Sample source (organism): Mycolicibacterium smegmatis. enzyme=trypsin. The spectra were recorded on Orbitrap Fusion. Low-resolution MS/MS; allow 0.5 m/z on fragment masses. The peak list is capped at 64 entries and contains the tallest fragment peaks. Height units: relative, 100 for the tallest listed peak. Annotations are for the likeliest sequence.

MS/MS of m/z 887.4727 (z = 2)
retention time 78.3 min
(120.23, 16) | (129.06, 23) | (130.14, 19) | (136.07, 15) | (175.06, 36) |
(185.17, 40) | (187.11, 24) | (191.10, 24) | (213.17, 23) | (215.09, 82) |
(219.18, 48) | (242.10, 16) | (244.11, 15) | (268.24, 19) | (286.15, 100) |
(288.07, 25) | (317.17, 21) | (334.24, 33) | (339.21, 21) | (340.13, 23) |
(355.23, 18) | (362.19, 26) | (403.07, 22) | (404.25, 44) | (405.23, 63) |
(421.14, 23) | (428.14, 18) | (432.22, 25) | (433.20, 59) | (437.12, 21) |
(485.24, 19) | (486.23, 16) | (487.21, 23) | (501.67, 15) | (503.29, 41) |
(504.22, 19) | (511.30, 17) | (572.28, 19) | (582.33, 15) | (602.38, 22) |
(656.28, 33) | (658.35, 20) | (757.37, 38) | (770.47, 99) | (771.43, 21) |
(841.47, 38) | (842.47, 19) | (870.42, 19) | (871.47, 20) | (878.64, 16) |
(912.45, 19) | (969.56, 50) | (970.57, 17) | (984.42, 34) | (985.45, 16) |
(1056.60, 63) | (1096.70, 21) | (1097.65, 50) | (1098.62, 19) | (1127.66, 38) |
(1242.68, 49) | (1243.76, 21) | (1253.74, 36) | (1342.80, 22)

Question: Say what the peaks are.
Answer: {"y3": 317.17, "y4": 404.25, "y5": 503.29, "y6": 602.38, "y8": 770.47, "y9": 841.47, "y10": 912.45, "y11": 969.56, "y12": 1056.60, "y13": 1127.66, "y14": 1242.68, "b2": 215.09, "b3": 286.15, "b4": 433.20, "y1-18": 129.06, "y2-18": 242.10, "b3-18": 268.24, "a2": 187.11, "a4": 405.23, "y11^2 or y5-18": 485.24, "prec-18^2": 878.64, "y5 isotope": 504.22, "y8 isotope": 771.43, "y9 isotope": 842.47, "y11 isotope": 970.57, "y14 isotope": 1243.76}

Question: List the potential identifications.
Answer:
  VDAFVDASGAAPAVVSGIK 99%

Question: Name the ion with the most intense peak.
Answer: m/z 286.15 corresponds to b3, i.e. the first 3 residues (VDA), charge 1+.